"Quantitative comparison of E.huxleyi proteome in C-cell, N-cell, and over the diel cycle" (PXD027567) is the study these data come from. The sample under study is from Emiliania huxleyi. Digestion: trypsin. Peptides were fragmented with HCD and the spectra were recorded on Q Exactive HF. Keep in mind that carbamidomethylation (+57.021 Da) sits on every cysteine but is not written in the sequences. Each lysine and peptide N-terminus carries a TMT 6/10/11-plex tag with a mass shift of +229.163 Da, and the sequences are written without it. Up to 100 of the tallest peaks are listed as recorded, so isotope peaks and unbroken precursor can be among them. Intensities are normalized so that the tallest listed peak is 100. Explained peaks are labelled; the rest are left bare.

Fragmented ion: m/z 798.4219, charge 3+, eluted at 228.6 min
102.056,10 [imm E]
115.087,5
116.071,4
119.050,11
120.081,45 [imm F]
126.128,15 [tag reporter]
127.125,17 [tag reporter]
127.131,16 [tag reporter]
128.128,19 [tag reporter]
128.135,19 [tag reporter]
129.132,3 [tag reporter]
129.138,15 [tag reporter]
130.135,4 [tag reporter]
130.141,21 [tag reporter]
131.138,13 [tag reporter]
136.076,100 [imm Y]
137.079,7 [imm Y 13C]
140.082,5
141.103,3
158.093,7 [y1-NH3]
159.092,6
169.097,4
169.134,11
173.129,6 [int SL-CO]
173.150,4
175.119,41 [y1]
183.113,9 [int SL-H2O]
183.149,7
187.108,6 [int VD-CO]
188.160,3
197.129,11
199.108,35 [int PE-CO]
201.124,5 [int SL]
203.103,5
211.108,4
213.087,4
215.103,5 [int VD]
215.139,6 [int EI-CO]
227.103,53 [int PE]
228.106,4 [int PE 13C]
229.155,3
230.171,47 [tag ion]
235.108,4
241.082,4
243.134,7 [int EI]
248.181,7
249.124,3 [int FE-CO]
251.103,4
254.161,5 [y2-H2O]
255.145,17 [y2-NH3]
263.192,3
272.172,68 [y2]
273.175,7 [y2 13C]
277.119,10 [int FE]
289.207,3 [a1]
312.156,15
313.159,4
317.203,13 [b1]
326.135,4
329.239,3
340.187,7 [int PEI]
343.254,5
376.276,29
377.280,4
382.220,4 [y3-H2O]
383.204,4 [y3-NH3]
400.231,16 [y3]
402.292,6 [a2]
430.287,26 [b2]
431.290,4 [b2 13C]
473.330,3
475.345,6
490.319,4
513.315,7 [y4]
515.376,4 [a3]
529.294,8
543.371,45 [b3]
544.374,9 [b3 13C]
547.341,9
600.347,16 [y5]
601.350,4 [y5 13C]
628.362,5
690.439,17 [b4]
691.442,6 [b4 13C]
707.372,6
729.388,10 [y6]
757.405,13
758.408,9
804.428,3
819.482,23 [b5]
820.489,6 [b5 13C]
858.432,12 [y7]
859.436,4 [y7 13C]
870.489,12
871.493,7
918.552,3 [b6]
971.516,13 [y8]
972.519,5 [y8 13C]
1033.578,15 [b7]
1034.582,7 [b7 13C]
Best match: SLLFEVDYPEIEESLQPR - 0.99
Formula: C106[13C]4H170N23[15N]O35
Bond coverage: 15 of 17
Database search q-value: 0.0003
Observed mass: 2392.244 Da
Order taken from the database: Y8-E10